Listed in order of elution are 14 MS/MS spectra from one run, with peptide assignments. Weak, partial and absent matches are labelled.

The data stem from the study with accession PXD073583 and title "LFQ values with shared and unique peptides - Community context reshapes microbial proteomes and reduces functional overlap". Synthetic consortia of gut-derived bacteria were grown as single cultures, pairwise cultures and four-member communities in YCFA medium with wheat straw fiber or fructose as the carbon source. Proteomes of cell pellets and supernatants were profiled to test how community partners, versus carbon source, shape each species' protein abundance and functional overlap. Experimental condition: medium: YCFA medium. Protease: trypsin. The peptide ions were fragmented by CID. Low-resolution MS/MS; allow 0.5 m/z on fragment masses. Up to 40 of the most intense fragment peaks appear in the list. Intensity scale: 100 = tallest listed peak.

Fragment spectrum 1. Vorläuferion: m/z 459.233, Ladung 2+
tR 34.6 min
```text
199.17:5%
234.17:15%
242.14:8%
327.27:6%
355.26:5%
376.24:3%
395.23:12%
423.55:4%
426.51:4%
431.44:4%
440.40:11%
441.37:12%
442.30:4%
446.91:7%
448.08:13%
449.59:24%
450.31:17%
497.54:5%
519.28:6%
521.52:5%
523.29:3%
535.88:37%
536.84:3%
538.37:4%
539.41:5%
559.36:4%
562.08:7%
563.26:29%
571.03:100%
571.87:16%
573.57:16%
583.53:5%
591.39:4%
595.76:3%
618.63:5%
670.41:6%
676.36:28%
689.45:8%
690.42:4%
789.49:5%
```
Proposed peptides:
1. AGLLDEDGK: 85%
2. none of these: 15%
Modified residues: none; Molecular formula: C38H64N10O16; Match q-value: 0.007; Protein's organism: Butyrivibrio fibrisolvens
Annotated peaks:
- b3, 242.14
- a4, 327.27
- b4, 355.26
- y7 2+, 395.23
- y4, 448.08
- precursor-H2O 2+, 450.31
- y5, 563.26
- y6, 676.36
- y7, 789.49

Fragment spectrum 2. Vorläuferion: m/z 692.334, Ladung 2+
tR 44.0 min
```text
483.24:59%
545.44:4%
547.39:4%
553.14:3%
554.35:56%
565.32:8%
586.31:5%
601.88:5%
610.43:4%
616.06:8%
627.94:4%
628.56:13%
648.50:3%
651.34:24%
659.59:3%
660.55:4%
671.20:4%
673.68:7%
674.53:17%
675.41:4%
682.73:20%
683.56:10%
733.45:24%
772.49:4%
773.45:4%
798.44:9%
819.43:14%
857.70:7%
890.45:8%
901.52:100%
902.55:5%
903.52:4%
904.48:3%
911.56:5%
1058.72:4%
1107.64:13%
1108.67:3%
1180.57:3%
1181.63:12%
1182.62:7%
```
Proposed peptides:
1. EPVPAAPAPAPGM[+15.9949]Y: 90%
Modified residues: oxidation on M13; Molecular formula: C63H94N14O19S; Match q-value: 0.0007; Protein's organism: Butyrivibrio fibrisolvens
Annotated peaks:
- y4, 483.24
- b6-H2O, 547.39
- y5, 554.35
- b6, 565.32
- y6, 651.34
- b8, 733.45
- y8, 819.43
- y9, 890.45
- b10, 901.52
- b10 isotope, 902.55

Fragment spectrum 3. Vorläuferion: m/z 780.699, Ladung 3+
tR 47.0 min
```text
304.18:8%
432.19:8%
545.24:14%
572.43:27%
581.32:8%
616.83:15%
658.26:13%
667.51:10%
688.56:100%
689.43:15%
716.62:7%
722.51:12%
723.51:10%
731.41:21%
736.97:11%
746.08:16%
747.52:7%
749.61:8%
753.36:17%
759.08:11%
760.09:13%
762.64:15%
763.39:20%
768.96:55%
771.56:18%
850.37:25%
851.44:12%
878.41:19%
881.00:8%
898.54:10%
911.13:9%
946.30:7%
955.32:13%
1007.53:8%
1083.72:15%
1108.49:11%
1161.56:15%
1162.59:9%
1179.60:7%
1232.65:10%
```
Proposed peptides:
1. M[+15.9949]PSAVGYQPTLATEM[+15.9949]GELQER: 99%
Modified residues: oxidation on M1 and oxidation on M15; Molecular formula: C98H158N26O36S2; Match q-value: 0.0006
Annotated peaks:
- y2, 304.18
- y3, 432.19
- y4, 545.24
- b11-H2O 2+, 572.43
- b12 2+, 616.83
- b13 2+, 667.51
- y12-H2O 2+, 688.56
- y6, 731.41
- y13-H2O 2+, 736.97
- y13 2+, 746.08
- b8, 850.37
- b8 isotope, 851.44
- y7, 878.41
- b17 2+, 898.54
- y16-H2O 2+, 911.13
- b18 2+, 955.32
- y8, 1007.53
- b20 2+, 1083.72
- y9, 1108.49
- b11, 1161.56
- b11 isotope, 1162.59
- y10, 1179.60
- b12, 1232.65

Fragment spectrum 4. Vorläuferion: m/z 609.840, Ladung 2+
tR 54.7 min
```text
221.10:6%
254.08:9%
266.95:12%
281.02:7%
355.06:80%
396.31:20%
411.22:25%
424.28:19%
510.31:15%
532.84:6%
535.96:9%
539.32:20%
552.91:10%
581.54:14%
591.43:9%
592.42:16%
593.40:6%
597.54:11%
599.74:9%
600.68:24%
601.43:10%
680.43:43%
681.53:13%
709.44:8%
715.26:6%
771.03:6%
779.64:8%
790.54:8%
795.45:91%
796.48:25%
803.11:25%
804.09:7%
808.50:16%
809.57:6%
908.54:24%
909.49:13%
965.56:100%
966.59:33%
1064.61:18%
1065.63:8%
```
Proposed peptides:
1. GPVGLDGLVTYK: 99%
Modified residues: none; Molecular formula: C56H91N13O17; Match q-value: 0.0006; Protein's organism: Butyrivibrio fibrisolvens
Annotated peaks:
- b3, 254.08
- a5, 396.31
- y3, 411.22
- b5, 424.28
- y4, 510.31
- y10 2+, 532.84
- b6, 539.32
- y11 2+, 581.54
- precursor-H2O 2+, 600.68
- y6, 680.43
- y6 isotope, 681.53
- b8, 709.44
- b9-H2O, 790.54
- y7, 795.45
- y7 isotope, 796.48
- b9, 808.50
- b9 isotope, 809.57
- y8, 908.54
- y9, 965.56
- y9 isotope, 966.59
- y10, 1064.61
- y10 isotope, 1065.63

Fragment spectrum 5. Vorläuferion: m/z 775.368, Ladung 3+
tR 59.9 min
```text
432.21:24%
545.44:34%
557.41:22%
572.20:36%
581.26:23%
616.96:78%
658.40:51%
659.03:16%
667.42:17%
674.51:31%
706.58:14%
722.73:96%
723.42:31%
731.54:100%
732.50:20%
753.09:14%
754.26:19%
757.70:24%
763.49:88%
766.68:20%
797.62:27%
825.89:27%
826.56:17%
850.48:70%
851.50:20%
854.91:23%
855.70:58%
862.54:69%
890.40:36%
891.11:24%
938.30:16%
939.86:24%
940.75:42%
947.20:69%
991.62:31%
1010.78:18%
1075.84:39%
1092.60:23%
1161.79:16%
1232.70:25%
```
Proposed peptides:
1. M[+15.9949]PSAVGYQPTLATEMGELQER: 99%
Modified residues: oxidation on M1; Molecular formula: C98H158N26O35S2; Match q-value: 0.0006
Annotated peaks:
- y4, 545.44
- b11 2+, 581.26
- b12 2+, 616.96
- b13-H2O 2+, 658.40
- b13 2+, 667.42
- y5, 674.51
- y6, 731.54
- y6 isotope, 732.50
- b15 2+, 797.62
- b16 2+, 825.89
- b8, 850.48
- b8 isotope, 851.50
- y7, 862.54
- b17 2+, 890.40
- b18-H2O 2+, 938.30
- b18 2+, 947.20
- y8, 991.62
- b20 2+, 1075.84
- y9, 1092.60
- b11, 1161.79
- b12, 1232.70

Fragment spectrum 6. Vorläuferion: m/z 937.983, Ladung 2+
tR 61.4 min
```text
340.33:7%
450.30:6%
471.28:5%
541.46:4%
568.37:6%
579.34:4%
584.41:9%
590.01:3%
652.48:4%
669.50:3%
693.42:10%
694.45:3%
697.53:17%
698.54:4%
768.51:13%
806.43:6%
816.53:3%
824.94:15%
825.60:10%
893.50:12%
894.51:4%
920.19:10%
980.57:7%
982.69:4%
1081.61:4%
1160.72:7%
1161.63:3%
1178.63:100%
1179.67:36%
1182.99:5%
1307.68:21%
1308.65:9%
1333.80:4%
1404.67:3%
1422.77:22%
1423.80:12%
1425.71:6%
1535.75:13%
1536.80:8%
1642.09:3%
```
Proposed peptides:
1. LLILDEPTSSLNETDSK: 99%
Modified residues: none; Molecular formula: C80H135N19O32; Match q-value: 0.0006
Annotated peaks:
- b3, 340.33
- y4, 450.30
- y10 2+, 541.46
- b5, 568.37
- y5, 579.34
- y11 2+, 590.01
- a6, 669.50
- y6, 693.42
- y6 isotope, 694.45
- b6, 697.53
- b6 isotope, 698.54
- y14 2+, 768.51
- y7, 806.43
- y15 2+, 824.94
- y8, 893.50
- y8 isotope, 894.51
- y9, 980.57
- b9, 982.69
- y10, 1081.61
- y11-H2O, 1160.72
- y11, 1178.63
- y11 isotope, 1179.67
- y12, 1307.68
- y12 isotope, 1308.65
- y13-H2O, 1404.67
- y13, 1422.77
- y13 isotope, 1423.80
- b13, 1425.71
- y14, 1535.75
- y14 isotope, 1536.80
- b15, 1642.09

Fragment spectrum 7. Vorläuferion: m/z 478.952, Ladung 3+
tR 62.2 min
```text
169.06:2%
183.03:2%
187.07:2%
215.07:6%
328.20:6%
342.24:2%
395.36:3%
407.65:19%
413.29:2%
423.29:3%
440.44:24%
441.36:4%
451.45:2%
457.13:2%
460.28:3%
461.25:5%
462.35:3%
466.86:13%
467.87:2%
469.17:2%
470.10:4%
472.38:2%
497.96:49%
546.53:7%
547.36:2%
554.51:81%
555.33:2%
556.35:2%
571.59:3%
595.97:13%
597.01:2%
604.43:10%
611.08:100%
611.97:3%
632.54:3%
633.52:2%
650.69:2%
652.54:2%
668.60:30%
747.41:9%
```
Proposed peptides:
1. VDILDPAILRPGR: 90%
Modified residues: none; Molecular formula: C64H111N19O18; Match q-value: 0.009
Annotated peaks:
- b2, 215.07
- b3, 328.20
- y11 3+, 407.65
- a4, 413.29
- b4-H2O, 423.29
- y8 2+, 440.44
- b9-H2O 2+, 466.86
- y9 2+, 497.96
- y10 2+, 554.51
- b5, 556.35
- y11 2+, 611.08
- y12 2+, 668.60

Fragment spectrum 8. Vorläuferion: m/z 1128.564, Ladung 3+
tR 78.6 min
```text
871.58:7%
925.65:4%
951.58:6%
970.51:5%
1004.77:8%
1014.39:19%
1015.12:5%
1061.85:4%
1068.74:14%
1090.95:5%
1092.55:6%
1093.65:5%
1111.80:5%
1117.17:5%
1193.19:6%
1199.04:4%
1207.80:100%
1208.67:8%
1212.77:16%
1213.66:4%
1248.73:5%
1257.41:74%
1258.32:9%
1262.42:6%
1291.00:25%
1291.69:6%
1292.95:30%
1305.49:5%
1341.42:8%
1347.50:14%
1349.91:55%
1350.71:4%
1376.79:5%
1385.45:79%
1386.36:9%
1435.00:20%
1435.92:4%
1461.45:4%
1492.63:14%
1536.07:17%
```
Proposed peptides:
1. AEISDVANAVYDGASAIMLSGESAAGKYPVEAVK: 90%
Modified residues: none; Molecular formula: C147H235N37O52S; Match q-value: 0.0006; Protein's organism: Butyrivibrio fibrisolvens
Annotated peaks:
- b9, 871.58
- y18 2+, 925.65
- b10, 970.51
- y20 2+, 1004.77
- y22 2+, 1068.74
- y24 2+, 1207.80
- y25 2+, 1257.41
- y26 2+, 1292.95
- b13, 1305.49
- y27 2+, 1349.91
- y28 2+, 1385.45
- y29 2+, 1435.00
- y15 or y30 2+, 1492.63
- y31 2+, 1536.07

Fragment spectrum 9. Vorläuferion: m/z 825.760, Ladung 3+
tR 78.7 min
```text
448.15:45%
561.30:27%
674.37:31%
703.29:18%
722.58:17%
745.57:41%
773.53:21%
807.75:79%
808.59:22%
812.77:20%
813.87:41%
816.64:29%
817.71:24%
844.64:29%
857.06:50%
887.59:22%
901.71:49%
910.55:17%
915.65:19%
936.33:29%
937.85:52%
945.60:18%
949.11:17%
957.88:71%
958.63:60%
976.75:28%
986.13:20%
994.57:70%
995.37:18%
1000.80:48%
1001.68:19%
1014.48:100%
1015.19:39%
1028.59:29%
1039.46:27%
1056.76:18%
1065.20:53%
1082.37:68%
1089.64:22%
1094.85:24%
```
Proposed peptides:
1. EMLNPTSAIAGMGLGSTVALITDGR: 90%
Modified residues: none; Molecular formula: C104H179N29O36S2; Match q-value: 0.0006; Protein's organism: Butyrivibrio fibrisolvens
Annotated peaks:
- y4, 448.15
- y5, 561.30
- y6, 674.37
- b15 2+, 722.58
- y7, 745.57
- b7, 773.53
- b17-H2O 2+ or y17-H2O 2+, 807.75
- y17 2+ or b17 2+, 816.64
- y8, 844.64
- b18-H2O 2+, 857.06
- b19 2+, 901.71
- y9, 945.60
- b20-H2O 2+, 949.11
- y21 2+, 994.57
- b21 2+, 1014.48
- b10, 1028.59
- b22 2+, 1065.20
- y11, 1089.64

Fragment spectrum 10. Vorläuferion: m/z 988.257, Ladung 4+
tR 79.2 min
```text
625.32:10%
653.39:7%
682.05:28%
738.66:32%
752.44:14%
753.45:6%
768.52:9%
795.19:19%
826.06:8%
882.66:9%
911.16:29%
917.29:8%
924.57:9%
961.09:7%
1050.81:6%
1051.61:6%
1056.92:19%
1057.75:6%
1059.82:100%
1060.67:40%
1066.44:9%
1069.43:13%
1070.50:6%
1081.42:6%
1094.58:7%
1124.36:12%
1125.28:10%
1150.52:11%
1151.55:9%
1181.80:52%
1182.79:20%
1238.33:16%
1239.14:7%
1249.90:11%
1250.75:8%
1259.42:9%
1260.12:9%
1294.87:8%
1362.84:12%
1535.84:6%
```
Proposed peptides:
1. VGLAQALVGDPEVIILDEPTVGLDPQQINQMQDFMR: 90%
Modified residues: none; Molecular formula: C173H281N45O56S2; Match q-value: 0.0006; Protein's organism: Butyrivibrio fibrisolvens
Annotated peaks:
- b13 2+ or a7, 625.32
- b7, 653.39
- b14 2+, 682.05
- b15 2+, 738.66
- b8, 752.44
- b8 isotope, 753.45
- y12 2+, 768.52
- b16 2+, 795.19
- y13 2+, 826.06
- y14 2+, 882.66
- y15 2+, 911.16
- b18 2+, 917.29
- b10, 924.57
- b21-H2O 2+, 1056.92
- y18 2+, 1059.82
- y8, 1069.43
- y8 isotope, 1070.50
- y19 2+, 1124.36
- b12 or b23 2+, 1150.52
- y20 2+, 1181.80
- y21 2+, 1238.33
- b13, 1249.90
- b13 isotope, 1250.75
- y22 2+, 1294.87
- b14, 1362.84
- y12, 1535.84

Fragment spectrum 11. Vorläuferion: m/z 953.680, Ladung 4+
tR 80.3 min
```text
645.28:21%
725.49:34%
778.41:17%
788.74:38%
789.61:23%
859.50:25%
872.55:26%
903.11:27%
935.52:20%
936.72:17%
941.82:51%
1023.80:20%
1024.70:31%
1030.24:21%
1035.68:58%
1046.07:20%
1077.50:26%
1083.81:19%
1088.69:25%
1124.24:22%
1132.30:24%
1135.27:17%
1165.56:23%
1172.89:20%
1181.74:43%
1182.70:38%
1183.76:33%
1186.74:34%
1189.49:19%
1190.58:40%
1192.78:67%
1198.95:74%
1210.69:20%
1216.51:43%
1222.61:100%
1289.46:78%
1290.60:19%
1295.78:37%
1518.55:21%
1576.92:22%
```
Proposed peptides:
1. AQDFLSENATLVEVEASELEAEEAEEAETEETVAE: 60%
2. none of these: 40%
Annotated peaks:
- b6-NH3 or b12 2+, 645.28
- y7, 778.41
- b17 2+, 903.11
- b19 2+, 1023.80
- b10, 1077.50
- b20 2+, 1088.69
- b21 2+, 1124.24
- b11, 1190.58

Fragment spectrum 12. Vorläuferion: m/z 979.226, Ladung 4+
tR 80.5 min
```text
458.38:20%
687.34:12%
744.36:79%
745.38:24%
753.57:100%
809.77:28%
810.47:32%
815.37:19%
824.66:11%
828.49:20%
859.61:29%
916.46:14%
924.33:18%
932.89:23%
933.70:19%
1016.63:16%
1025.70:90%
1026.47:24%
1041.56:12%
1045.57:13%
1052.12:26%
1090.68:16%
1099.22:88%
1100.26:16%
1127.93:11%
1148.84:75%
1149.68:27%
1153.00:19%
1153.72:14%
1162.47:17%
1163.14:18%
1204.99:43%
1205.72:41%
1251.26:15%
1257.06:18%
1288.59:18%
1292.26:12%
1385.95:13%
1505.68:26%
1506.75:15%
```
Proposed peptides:
1. VSSIEQAIDEGYNVIVM[+15.9949]PGYAFAEAVVETAGDNPDVK: 90%
Modified residues: oxidation on M17; Molecular formula: C172H265N41O61S; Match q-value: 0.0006; Protein's organism: Butyrivibrio fibrisolvens
Annotated peaks:
- y4, 458.38
- y6, 687.34
- y7, 744.36
- y7 isotope, 745.38
- b14 2+, 753.57
- b8-H2O, 810.47
- y8, 815.37
- b8, 828.49
- b16 2+, 859.61
- y9, 916.46
- y20-H2O 2+, 1016.63
- y20 2+, 1025.70
- y10, 1045.57
- y21 2+, 1099.22
- y22 2+, 1148.84
- y23 2+, 1204.99
- b26 2+, 1385.95
- b14, 1505.68
- b14 isotope, 1506.75

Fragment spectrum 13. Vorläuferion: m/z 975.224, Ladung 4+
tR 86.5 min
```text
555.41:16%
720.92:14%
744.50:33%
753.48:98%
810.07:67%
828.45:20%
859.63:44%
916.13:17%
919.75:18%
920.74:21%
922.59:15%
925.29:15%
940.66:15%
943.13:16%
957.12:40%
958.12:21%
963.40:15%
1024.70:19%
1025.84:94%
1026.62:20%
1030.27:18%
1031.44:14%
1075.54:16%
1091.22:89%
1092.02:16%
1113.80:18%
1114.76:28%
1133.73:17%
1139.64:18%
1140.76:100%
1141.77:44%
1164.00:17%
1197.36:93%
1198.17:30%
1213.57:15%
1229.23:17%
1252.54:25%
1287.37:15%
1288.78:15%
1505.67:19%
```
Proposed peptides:
1. VSSIEQAIDEGYNVIVMPGYAFAEAVVETAGDNPDVK: 60%
2. none of these: 40%
Annotated peaks:
- y7, 744.50
- b14 2+, 753.48
- b15 2+, 810.07
- b8, 828.45
- b16 2+, 859.63
- y20 2+, 1025.84
- y21 2+, 1091.22
- y22 2+, 1140.76
- y23 2+, 1197.36
- b14, 1505.67

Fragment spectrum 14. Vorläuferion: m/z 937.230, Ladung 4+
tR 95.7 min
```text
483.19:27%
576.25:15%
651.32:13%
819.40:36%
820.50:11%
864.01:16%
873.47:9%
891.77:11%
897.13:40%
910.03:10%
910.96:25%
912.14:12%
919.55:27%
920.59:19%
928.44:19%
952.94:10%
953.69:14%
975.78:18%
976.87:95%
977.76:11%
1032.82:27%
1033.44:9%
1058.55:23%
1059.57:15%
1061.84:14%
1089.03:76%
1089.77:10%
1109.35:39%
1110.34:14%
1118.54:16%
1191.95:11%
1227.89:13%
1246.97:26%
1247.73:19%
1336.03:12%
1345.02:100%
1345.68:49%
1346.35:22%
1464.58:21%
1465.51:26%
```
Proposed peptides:
1. SALQNATSVASSFLTTEAAVATIKEPVPAAPAPAPGM[+15.9949]Y: 60%
2. none of these: 40%
Annotated peaks:
- y4, 483.19
- y6, 651.32
- y8, 819.40
- y8 isotope, 820.50
- y11, 1058.55
- y11 isotope, 1059.57
- b22 2+, 1061.84
- b23-H2O 2+, 1109.35
- b23 2+, 1118.54
- b25 2+, 1246.97
- b27 2+, 1345.02
- b30 2+, 1464.58